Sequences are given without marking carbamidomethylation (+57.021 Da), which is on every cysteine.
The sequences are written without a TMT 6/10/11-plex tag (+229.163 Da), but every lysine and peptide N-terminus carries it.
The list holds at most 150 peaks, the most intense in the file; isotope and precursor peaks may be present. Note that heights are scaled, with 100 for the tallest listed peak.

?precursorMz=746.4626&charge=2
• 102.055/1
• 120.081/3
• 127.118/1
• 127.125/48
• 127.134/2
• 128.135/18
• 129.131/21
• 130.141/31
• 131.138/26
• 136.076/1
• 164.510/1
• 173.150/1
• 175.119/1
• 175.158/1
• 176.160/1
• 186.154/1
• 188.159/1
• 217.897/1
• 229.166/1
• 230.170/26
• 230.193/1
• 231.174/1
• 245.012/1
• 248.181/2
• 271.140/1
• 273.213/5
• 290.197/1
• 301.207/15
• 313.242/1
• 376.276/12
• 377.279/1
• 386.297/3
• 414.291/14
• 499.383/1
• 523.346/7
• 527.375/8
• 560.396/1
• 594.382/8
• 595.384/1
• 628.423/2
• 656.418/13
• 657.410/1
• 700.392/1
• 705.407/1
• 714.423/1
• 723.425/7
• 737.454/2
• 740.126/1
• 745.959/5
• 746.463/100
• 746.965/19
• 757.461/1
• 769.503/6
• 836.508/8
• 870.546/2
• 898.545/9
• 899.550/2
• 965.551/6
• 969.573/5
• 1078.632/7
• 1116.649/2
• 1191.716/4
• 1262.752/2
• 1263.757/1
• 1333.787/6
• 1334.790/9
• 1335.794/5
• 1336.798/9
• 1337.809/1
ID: ALLELEAFK (99%)
Modifications: only the fixed ones
Chemical formula: C65[13C]8H120N12[15N]2O18
Precursor error: -0.5 ppm
Share of listed intensity explained: 88%
Bonds covered: 8 of 8
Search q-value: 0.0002
Protein: Maleylacetoacetate isomerase (GSTZ1, A0A1D5PN41)
Measured neutral mass: 1490.911 Da
Fragment matches: 102.055 (imm E) | 120.081 (imm F) | 127.125 (reporter) | 127.134 (reporter) | 128.135 (reporter) | 129.131 (reporter) | 130.141 (reporter) | 131.138 (reporter) | 230.170 (tag ion) | 231.174 (tag ion isotope) | 273.213 (a1) | 301.207 (b1) | 376.276 (y1) | 377.279 (y1 isotope) | 386.297 (a2) | 414.291 (b2) | 499.383 (a3) | 523.346 (y2) | 527.375 (b3) | 594.382 (y3) | 595.384 (y3 isotope) | 628.423 (a4) | 656.418 (b4) | 705.407 (y4-H2O) | 723.425 (y4) | 737.454 (precursor-H2O^2) | 746.463 (precursor^2) | 746.965 (precursor^2 isotope) | 769.503 (b5) | 836.508 (y5) | 870.546 (a6) | 898.545 (b6) | 899.550 (b6 isotope) | 965.551 (y6) | 969.573 (b7) | 1078.632 (y7) | 1116.649 (b8) | 1191.716 (y8)

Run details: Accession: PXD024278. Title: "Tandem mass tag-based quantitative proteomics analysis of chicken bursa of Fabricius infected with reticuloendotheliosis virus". Species: Gallus gallus. Sample details: strain: specific-pathogen-free chicken; material: bursa of Fabricius; fraction: 5. Enzyme used for proteolysis: trypsin. Instrument: Q Exactive Plus, HCD.